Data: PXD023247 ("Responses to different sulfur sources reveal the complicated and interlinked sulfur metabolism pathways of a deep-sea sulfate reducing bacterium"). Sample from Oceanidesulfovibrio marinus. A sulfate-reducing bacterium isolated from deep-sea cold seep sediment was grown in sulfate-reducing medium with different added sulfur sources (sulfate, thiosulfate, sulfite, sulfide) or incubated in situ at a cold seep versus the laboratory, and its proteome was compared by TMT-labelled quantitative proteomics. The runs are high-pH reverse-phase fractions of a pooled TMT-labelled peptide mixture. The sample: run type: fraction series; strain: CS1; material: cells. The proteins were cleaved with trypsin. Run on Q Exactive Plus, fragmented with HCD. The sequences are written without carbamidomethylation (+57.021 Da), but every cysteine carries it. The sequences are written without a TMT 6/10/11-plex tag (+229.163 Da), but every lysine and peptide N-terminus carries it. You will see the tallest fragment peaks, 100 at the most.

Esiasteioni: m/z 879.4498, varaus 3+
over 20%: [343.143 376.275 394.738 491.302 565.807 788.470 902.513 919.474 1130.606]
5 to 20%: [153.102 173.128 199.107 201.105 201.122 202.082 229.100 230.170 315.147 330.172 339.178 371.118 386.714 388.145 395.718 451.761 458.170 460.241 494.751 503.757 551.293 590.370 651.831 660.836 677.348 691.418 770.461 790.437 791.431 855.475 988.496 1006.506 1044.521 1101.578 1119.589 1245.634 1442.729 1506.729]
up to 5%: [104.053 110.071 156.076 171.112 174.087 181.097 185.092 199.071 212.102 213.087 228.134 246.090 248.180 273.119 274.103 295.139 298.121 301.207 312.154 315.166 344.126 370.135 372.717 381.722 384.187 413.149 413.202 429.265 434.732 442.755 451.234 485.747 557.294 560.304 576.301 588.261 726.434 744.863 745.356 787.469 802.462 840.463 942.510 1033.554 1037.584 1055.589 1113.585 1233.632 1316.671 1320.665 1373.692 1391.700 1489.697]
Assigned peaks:
376.275  y1
491.302  y2
590.370  y3
691.418  y4
788.470  y5
394.738  y5(2+)
902.513  y6
451.761  y6(2+)
1033.554  y7
1130.606  y8
565.807  y8(2+)
1245.634  y9
1316.671  y10
301.207  b1
429.265  b2
576.301  b3
677.348  b4
790.437  b5
919.474  b6
1006.506  b7
1119.589  b8
1233.632  b9
1320.665  b10
1391.700  b11
1506.729  b12
770.461  y5-18
442.755  y6-18(2+)
1113.585  y8-17
557.294  y8-17(2+)
726.434  b5-64
855.475  b6-64
942.510  b7-64
988.496  b7-18
1055.589  b8-64
1101.578  b8-18
1373.692  b11-18
1442.729  b12-64
1489.697  b12-17
171.112  int. PT-28
173.128  int. SI-28
174.087  int. NS-28
181.097  int. PT-18
185.092  int. DP-28
199.107  int. PT
201.105  int. PM-28
201.122  int. SI
202.082  int. NS
212.102  int. NP
213.087  int. DP
228.134  int. IN
229.100  int. PM
246.090  int. MN
273.119  int. NSA
274.103  int. SAD
315.166  int. SIN
343.143  int. PMN
344.126  int. DPM
388.145  int. NSAD
413.202  int. PTVD
458.170  int. DPMN
104.053  imm M
230.170  whole tag
Call: AQM[Oxidation]TLESINSADPMNPTVDK
Confidence in the match: 99%
Elemental formula: C105[13C]8H188N26[15N]2O39S2 | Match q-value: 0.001 | Termini: one end was not made by the enzyme | Order taken from the database: none